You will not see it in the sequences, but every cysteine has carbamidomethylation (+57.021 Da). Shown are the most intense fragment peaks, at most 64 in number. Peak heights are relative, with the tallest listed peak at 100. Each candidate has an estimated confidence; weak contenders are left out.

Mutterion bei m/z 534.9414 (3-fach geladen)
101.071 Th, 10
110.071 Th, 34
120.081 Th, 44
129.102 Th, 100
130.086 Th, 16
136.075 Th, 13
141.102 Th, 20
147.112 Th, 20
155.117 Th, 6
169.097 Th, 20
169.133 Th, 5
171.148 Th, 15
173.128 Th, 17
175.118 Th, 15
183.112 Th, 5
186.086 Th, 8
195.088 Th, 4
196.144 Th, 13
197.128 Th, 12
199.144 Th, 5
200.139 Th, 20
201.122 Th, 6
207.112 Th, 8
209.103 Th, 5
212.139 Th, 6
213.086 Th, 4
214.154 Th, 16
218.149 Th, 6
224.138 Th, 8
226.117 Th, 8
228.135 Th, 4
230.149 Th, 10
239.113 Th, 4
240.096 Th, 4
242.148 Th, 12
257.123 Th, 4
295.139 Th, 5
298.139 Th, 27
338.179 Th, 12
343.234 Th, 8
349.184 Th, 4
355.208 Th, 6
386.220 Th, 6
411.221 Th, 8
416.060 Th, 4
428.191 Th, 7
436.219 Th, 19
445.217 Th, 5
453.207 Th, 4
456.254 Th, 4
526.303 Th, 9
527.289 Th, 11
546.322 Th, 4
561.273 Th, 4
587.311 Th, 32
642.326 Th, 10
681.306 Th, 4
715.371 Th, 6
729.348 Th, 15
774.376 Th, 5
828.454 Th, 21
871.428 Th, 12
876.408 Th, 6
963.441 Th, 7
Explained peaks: {"y1": 147.11, "y2": 218.15, "y3": 355.21, "y4": 456.25, "y6": 642.33, "y7": 729.35, "y8": 876.41, "y9": 963.44, "b2": 230.15, "y1-H2O": 129.10, "y1-NH3": 130.09, "y2-H2O": 200.14, "y2-NH3": 201.12, "y3-NH3": 338.18, "b2-H2O": 212.14, "int PAE": 298.14, "int PAEL": 411.22, "imm H": 110.07, "imm F": 120.08}
Candidate sequences:
  TKPAELSFSDATHAK [0.99]
Elemental formula: C70H111N19O24
Precursor error: -1.6 ppm
Matched intensity: 46%
Backbone bonds with an ion: 9 of 14
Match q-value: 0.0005
Observed mass: 1601.802 Da

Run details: Proteins were subjected to digestion with trypsin. Tandem mass spectra were obtained on Q Exactive by means of HCD fragmentation.